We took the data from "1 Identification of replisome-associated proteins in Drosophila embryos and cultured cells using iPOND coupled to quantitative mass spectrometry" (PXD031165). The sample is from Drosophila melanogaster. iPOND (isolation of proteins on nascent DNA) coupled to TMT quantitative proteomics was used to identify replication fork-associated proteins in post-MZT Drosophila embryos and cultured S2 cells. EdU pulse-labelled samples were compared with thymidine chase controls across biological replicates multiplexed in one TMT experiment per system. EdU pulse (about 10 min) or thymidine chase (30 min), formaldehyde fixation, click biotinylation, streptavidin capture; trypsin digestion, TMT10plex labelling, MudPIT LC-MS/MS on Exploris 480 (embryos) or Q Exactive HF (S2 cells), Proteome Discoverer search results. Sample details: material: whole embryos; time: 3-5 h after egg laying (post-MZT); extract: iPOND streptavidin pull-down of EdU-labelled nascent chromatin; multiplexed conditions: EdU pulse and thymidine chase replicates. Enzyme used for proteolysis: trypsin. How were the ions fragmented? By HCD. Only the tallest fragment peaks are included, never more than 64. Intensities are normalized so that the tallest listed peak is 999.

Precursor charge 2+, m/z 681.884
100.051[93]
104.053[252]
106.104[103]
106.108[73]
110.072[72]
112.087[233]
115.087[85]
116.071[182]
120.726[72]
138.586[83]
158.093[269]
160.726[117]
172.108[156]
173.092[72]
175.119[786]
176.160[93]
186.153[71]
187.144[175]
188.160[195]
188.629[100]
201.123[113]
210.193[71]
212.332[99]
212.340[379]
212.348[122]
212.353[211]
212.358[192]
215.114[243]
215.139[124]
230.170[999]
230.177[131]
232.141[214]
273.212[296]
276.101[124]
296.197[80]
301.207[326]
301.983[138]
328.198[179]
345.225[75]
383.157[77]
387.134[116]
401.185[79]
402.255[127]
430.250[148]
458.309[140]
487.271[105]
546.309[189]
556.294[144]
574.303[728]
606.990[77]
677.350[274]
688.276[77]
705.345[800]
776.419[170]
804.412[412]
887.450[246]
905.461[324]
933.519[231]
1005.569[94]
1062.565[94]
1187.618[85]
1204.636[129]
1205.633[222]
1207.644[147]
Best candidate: [TMT6plex]-AEGSMVTLLGR 99%
PTMs: a TMT 6/10/11-plex tag on the N-terminus; Matched intensity: 68%; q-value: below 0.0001; Precursor neutral mass: 1361.753 Da; Order taken from the database: none
Fragment assignments: 230.17 = intact tag; 705.35 = b5; 175.12 = y1; 574.30 = b4; 804.41 = b6; 301.21 = b1; 905.46 = b7; 273.21 = a1; 677.35 = a5; 158.09 = y1-NH3; 104.05 = imm M; 887.45 = b7-H2O; 215.11 = y2-NH3; 112.09 = imm R-NH3; 933.52 = y9; 232.14 = y2; 546.31 = a4; 328.20 = y3-NH3; 187.14 = int. TL-CO; 776.42 = a6; 430.25 = b2; 556.29 = b4-H2O; 458.31 = y4; 402.26 = a2; 215.14 = int. TL; 276.10 = int. GSM; 201.12 = int. VT; 487.27 = b3; 1062.57 = y10; 345.23 = y3